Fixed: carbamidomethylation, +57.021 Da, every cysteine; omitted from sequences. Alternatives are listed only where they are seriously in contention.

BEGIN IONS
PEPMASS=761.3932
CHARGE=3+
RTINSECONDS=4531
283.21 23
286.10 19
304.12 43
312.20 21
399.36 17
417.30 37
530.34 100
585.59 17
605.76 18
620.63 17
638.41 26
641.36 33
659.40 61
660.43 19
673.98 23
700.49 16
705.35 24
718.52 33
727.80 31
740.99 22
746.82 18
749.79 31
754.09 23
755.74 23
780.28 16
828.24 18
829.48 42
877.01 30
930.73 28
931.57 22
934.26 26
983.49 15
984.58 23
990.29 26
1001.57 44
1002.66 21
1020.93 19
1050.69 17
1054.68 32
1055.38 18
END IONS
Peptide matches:
1. VDAHGELGPEYIATAVELLER | 90%
Elemental formula: C101H160N26O34; Calculated monoisotopic mass: 2281.1590 Da; Precursor error: -0.5 ppm; Backbone bonds with an ion: 9 of 20; Precursor neutral mass: 2281.158 Da; Residues the ladder does not order: V1-A3, G5-I12, A13-T14, A15-V16
Ion assignments: b3 = 286.10; y2 = 304.12; y3 = 417.30; y4 = 530.34; b12 2+ = 641.36; y5 = 659.40; y5 isotope = 660.43; b14-H2O 2+ = 718.52; b14 2+ = 727.80; b15-H2O 2+ = 754.09; parent-H2O 3+ = 755.74; y7 = 829.48; b17 2+ = 877.01; y17 2+ = 930.73; y9-H2O = 983.49; y9-NH3 = 984.58; b19 2+ or y18-H2O 2+ = 990.29; y9 = 1001.57; y9 isotope = 1002.66; b20 2+ = 1054.68

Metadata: Organism: Cutibacterium granulosum DSM 20700. Peptides were produced with trypsin as the protease. Measured on Orbitrap Fusion Lumos (CID). Fragment masses are of low resolution, good to about 0.5 m/z.